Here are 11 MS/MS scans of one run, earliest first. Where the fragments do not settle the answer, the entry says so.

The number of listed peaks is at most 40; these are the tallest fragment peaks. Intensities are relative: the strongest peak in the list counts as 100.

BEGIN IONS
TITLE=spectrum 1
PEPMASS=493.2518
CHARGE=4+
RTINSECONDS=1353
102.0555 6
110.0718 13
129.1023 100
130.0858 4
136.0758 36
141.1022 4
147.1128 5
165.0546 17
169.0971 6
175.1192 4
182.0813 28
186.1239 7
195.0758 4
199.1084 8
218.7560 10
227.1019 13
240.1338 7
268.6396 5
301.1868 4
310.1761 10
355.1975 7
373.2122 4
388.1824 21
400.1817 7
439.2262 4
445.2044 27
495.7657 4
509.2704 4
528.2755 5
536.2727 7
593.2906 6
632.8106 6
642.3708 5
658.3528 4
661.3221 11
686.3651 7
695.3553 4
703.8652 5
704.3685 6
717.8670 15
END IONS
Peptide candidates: {"SGKDPNH(+57.02)FRPAGLPEKY": "long shot, 25%", "(+57.02)-SGKDPNHFRPAGLPEKY": "long shot, 10%"}
Fragment annotation, taking the likeliest candidate: 102.0555 Imm-E, 110.0718 Imm-H, 136.0758 Imm-Y, 182.0813 y1, 268.6396 y4^2, 310.1761 y2, 355.1975 internal-PEK, 388.1824 b4, 528.2755 y13^3, 536.2727 y4, 632.8106 b11^2, 661.3221 b12^2, 686.3651 y11^2, 717.8670 b13^2

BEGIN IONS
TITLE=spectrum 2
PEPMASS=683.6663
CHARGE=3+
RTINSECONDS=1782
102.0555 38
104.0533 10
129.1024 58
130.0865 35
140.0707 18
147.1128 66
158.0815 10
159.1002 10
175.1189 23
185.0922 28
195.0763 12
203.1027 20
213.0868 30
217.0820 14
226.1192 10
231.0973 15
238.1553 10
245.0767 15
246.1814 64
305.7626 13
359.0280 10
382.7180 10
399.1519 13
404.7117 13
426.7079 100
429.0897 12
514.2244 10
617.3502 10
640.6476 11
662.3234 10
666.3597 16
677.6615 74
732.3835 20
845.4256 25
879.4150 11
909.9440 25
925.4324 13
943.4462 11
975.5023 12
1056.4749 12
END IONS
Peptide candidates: {"ETEGLRQEMS(+27.99)KDLEEVK": "likely, 75%", "ETEGLRQEMSK(+27.99)DLEEVK": "long shot, 15%"}
Species: Homo sapiens
Fragment annotation, taking the likeliest candidate: 102.0555 a1, 104.0533 Imm-M, 129.1024 y1-H2O, 130.0865 y1-NH3, 147.1128 y1, 203.1027 a2, 213.0868 b2-H2O, 231.0973 b2, 246.1814 y2, 399.1519 b4-H2O, 617.3502 y5, 640.6476 y16^3, 677.6615 precursor-H2O^3, 732.3835 y6, 845.4256 y14^2, 909.9440 y15^2, 925.4324 b8-H2O, 943.4462 b8, 975.5023 y8, 1056.4749 b9-H2O

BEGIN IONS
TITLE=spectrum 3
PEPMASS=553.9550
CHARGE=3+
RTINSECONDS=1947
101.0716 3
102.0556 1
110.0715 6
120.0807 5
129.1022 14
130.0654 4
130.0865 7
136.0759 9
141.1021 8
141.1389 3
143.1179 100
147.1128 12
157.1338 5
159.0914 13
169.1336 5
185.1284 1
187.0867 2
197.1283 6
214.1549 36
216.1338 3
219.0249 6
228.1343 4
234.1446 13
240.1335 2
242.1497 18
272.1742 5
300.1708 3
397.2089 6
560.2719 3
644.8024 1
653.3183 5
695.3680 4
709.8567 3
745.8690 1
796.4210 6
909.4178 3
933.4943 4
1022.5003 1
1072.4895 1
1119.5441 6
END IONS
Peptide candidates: {"(+57.02)-LALWGEHTGQLYSK": "likely, 70%"}
Fragment annotation: 101.0716 Imm-Q, 102.0556 Imm-E, 110.0715 Imm-H, 129.1022 y1-H2O, 130.0865 y1-NH3, 136.0759 Imm-Y, 143.1179 a1, 147.1128 y1, 157.1338 internal-AL-CO, 159.0914 Imm-W, 185.1284 internal-AL, 214.1549 a2, 216.1338 y2-H2O, 234.1446 y2, 242.1497 b2, 272.1742 internal-LW-CO, 300.1708 internal-LW, 397.2089 y3, 560.2719 y10^2, 644.8024 y11-NH3^2, 653.3183 y11^2, 695.3680 y6, 709.8567 y12^2, 796.4210 y7, 1022.5003 b9, 1119.5441 y10

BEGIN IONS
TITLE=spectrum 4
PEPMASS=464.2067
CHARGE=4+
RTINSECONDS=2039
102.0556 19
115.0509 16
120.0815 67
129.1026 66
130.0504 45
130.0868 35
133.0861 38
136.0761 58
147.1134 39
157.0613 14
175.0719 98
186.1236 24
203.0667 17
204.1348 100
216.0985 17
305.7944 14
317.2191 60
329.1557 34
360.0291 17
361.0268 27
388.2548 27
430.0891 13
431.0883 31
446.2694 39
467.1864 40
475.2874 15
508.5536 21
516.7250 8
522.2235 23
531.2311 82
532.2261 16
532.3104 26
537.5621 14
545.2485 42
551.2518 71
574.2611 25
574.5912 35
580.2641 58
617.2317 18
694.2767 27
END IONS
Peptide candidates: {"DSGRDYVSQFEGSALGK and a potassium ion in place of a proton (+37.956 Da), position not fixed by the fragments": "very likely, 90%"}
Species: Homo sapiens
Fragment annotation: 120.0815 Imm-F, 129.1026 y1-H2O, 130.0868 y1-NH3, 136.0761 Imm-Y, 147.1134 y1, 175.0719 a2, 186.1236 y2-H2O, 203.0667 b2, 204.1348 y2, 216.0985 internal-SQ, 317.2191 y3, 329.1557 internal-GRD, 388.2548 y4, 475.2874 y5, 522.2235 y10-H2O^2, 531.2311 y10^2, 532.3104 y6, 551.2518 y15^3, 580.2641 y16^3, 694.2767 b6

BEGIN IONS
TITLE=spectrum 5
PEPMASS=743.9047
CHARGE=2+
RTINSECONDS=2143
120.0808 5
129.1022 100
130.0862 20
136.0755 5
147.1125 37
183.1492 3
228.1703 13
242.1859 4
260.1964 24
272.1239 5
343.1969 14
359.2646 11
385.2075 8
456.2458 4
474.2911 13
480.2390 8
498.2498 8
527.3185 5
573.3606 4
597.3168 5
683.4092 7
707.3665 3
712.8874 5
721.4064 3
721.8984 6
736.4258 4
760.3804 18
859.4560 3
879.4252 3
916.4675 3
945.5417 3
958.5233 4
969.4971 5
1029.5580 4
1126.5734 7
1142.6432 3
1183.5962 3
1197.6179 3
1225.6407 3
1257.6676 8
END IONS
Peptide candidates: no confident match

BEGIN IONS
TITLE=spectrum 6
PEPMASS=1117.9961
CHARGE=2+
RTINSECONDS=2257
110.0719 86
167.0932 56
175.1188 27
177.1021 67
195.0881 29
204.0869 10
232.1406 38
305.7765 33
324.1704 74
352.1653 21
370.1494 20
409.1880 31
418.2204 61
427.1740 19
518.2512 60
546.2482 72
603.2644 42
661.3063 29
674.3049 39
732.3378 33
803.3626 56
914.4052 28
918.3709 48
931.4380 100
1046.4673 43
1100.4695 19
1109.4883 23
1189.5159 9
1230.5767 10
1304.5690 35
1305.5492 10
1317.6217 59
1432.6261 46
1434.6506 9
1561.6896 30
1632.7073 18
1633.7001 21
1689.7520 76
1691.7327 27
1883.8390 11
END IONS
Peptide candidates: {"(+57.02)-FFGHGAEDSLADQAANEWGR": "likely, 75%"}
Fragment annotation: 110.0719 Imm-H, 167.0932 internal-GH-CO, 175.1188 y1, 177.1021 a1, 195.0881 internal-GH, 232.1406 y2, 324.1704 a2, 352.1653 b2, 409.1880 b3, 418.2204 y3, 518.2512 a4, 546.2482 b4, 603.2644 b5, 661.3063 y5, 674.3049 b6, 732.3378 y6, 914.4052 y8-NH3, 918.3709 b8, 931.4380 y8, 1046.4673 y9, 1100.4695 b10-H2O, 1109.4883 precursor-NH3^2, 1189.5159 b11, 1230.5767 y11, 1304.5690 b12, 1317.6217 y12, 1432.6261 b13, 1561.6896 y14, 1632.7073 y15, 1633.7001 y15 13C, 1689.7520 y16, 1883.8390 y18

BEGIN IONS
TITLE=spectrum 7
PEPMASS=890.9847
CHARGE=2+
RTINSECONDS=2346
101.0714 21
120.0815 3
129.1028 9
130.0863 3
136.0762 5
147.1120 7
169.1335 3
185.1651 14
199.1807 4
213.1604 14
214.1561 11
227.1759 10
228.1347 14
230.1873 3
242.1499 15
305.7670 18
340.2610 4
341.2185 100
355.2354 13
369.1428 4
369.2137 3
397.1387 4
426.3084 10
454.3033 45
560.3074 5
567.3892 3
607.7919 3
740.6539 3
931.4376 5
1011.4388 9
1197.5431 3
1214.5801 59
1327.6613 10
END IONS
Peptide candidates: {"IVQILPWEQNE(+57.02)QVK": "likely, 65%", "IVQILPWE(+57.02)QNEQVK": "long shot, 5%"}
Fragment annotation, taking the likeliest candidate: 101.0714 Imm-Q, 129.1028 y1-H2O, 130.0863 y1-NH3, 147.1120 y1, 185.1651 a2, 199.1807 internal-IL-CO, 213.1604 b2, 214.1561 internal-QI-CO, 227.1759 internal-IL, 228.1347 internal-VQ, 242.1499 internal-QI, 341.2185 b3, 355.2354 internal-QIL, 426.3084 a4, 454.3033 b4, 560.3074 y4, 567.3892 b5, 607.7919 y9^2, 931.4376 y7, 1197.5431 y9-NH3, 1214.5801 y9, 1327.6613 y10

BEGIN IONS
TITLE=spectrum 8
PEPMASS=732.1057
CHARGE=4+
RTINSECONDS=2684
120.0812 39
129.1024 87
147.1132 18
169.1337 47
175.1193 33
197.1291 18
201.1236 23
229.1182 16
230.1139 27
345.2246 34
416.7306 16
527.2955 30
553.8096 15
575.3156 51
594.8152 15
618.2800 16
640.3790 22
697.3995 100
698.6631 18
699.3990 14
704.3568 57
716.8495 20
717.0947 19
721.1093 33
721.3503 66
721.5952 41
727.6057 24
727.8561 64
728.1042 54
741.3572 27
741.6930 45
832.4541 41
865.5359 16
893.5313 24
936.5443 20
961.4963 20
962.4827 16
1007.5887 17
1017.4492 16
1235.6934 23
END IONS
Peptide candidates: {"LREQLGPVTQEFWDNLEKETEGLR plus a calcium ion in place of two protons (+37.947 Da), site not determined": "toss-up, 40%"}
Fragment annotation: 120.0812 Imm-F, 169.1337 internal-PV-CO, 175.1193 y1, 197.1291 internal-PV, 201.1236 internal-VT, 230.1139 internal-TQ, 345.2246 y3, 416.7306 y7^2, 527.2955 b4, 575.3156 y5, 594.8152 y10^2, 640.3790 b5, 697.3995 b6, 704.3568 y6, 727.6057 precursor-H2O^4, 727.8561 precursor-NH3^4, 728.1042 precursor-NH3^4 13C, 741.3572 b18^3, 741.6930 b18^3 13C, 832.4541 y7, 961.4963 y8

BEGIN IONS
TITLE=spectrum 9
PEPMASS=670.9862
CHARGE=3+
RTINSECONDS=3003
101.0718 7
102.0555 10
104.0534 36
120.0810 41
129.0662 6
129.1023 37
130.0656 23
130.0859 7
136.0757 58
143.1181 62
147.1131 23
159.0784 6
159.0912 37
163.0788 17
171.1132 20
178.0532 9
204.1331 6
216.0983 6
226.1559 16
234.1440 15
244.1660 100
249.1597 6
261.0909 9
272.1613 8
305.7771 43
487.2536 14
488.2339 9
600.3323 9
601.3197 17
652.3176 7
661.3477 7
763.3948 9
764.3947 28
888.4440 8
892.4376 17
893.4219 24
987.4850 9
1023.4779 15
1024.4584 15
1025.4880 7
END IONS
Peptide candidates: {"GITWGEETLMEYLEN(+0.98)PK": "likely, 80%", "GITWGEETLMEYLENPK as its M+1 isotope": "long shot, 10%"}
Species: Bos taurus
Fragment annotation, taking the likeliest candidate: 102.0555 Imm-E, 104.0534 Imm-M, 129.1023 y1-H2O, 130.0859 y1-NH3, 136.0757 Imm-Y, 143.1181 a2, 147.1131 y1, 159.0912 Imm-W, 171.1132 b2, 226.1559 y2-H2O, 244.1660 y2, 261.0909 internal-ME, 272.1613 b3, 488.2339 y4, 601.3197 y5, 764.3947 y6, 893.4219 y7, 987.4850 b9, 1024.4584 y8

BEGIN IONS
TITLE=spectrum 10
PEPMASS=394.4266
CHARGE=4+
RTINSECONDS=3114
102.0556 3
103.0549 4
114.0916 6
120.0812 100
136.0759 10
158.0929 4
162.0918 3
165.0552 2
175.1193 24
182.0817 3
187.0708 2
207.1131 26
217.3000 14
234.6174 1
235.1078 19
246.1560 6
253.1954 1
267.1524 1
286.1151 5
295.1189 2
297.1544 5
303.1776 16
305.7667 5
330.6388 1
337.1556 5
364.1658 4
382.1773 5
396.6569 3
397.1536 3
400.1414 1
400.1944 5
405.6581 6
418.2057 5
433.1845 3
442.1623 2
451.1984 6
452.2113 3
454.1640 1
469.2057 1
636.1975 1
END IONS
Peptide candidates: {"SFFSFLGEAFDGAR plus an aluminium ion in place of three protons (+23.958 Da), site not determined": "very likely, 90%"}
Fragment annotation: 102.0556 Imm-E, 120.0812 Imm-F, 158.0929 y1-NH3, 175.1193 y1, 187.0708 internal-GE, 207.1131 a2, 235.1078 b2, 246.1560 y2, 286.1151 y5-H2O^2, 295.1189 y5^2, 303.1776 y3, 330.6388 y6^2, 364.1658 b3-H2O, 382.1773 b3, 442.1623 y4, 451.1984 b4-H2O, 469.2057 b4

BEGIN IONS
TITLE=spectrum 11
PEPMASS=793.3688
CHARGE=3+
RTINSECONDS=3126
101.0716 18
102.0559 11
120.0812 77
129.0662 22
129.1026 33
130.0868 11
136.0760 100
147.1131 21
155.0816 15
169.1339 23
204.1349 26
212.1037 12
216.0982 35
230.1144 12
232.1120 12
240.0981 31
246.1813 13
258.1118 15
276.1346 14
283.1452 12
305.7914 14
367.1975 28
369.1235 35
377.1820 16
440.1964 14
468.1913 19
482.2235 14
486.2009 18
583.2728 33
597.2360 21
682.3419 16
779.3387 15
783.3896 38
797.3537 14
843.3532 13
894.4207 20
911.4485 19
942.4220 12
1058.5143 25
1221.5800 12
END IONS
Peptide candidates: {"EPC(+57.02)VES(+27.99)LVSQYFQTVTDYGK": "likely, 70%", "EPC(+57.02)VESLVS(+27.99)QYFQTVTDYGK": "long shot, 15%"}
Species: Homo sapiens
Fragment annotation, taking the likeliest candidate: 101.0716 Imm-Q, 102.0559 a1, 120.0812 Imm-F, 129.1026 y1-H2O, 130.0868 y1-NH3, 136.0760 Imm-Y, 147.1131 y1, 204.1349 y2, 212.1037 internal-QT-H2O, 216.0982 internal-SQ, 230.1144 internal-QT, 276.1346 internal-FQ, 367.1975 y3, 369.1235 b3-H2O, 377.1820 internal-FQT, 468.1913 b4-H2O, 482.2235 y4, 486.2009 b4, 583.2728 y5, 597.2360 b5-H2O, 682.3419 y6, 783.3896 y7, 843.3532 b7, 894.4207 y8-NH3, 911.4485 y8, 942.4220 b8, 1058.5143 y9, 1221.5800 y10

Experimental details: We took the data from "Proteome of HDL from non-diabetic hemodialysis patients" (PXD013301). The sample was obtained from Homo sapiens. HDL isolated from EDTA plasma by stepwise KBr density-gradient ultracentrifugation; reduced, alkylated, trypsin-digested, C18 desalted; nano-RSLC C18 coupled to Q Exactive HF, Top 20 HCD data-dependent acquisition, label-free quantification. Recorded for this sample: material: HDL from plasma; clinical group: hemodialysis, non-diabetic. The protein sample was treated with trypsin for digestion.